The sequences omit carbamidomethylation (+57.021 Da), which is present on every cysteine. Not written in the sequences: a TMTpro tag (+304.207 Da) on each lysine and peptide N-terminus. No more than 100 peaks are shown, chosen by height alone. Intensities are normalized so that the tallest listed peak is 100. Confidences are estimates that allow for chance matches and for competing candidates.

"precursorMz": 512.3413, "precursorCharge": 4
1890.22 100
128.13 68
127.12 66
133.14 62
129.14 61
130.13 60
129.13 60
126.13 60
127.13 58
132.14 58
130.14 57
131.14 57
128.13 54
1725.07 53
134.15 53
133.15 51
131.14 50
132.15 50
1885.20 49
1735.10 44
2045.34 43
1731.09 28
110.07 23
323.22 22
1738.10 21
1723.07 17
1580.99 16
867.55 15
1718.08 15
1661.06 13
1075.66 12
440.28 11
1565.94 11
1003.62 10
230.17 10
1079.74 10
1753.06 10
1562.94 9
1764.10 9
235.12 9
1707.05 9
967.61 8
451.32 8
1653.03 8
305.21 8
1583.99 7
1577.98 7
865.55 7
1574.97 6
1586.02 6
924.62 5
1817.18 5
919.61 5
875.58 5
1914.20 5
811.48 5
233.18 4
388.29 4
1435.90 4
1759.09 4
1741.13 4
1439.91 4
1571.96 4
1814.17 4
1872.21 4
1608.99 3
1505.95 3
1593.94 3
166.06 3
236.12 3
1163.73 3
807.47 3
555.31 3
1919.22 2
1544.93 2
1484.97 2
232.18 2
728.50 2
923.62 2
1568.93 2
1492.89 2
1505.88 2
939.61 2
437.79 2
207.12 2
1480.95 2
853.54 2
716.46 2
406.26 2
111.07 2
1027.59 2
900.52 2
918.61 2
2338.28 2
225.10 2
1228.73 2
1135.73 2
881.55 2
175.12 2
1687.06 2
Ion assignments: reporter at 128.13; reporter at 127.12; reporter at 133.14; reporter at 129.14; reporter at 130.13; reporter at 129.13; reporter at 126.13; reporter at 127.13; reporter at 132.14; reporter at 130.14; reporter at 131.14; reporter at 128.13; reporter at 134.15; reporter at 133.15; reporter at 131.14; reporter at 132.15; y4 at 1079.74; b3 at 967.61; y1 at 451.32; tag ion at 305.21; b5 at 1163.73; a3 at 939.61; b1 at 406.26; a5 at 1135.73
Candidates: {"TKEPVKK": "fairly high, 90%"}
Mods: only the fixed ones; Elemental formula: C69[13C]28H168N14[15N]8O23; Calculated monoisotopic mass: 2045.3355 Da; Mass error: +0.3 ppm; Backbone bonds with an ion: 4 of 6; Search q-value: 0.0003; Measured neutral mass: 2045.336 Da

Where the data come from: The sample was sourced from Rattus norvegicus. The digesting enzyme was trypsin. Note that the instrument was Q Exactive HF.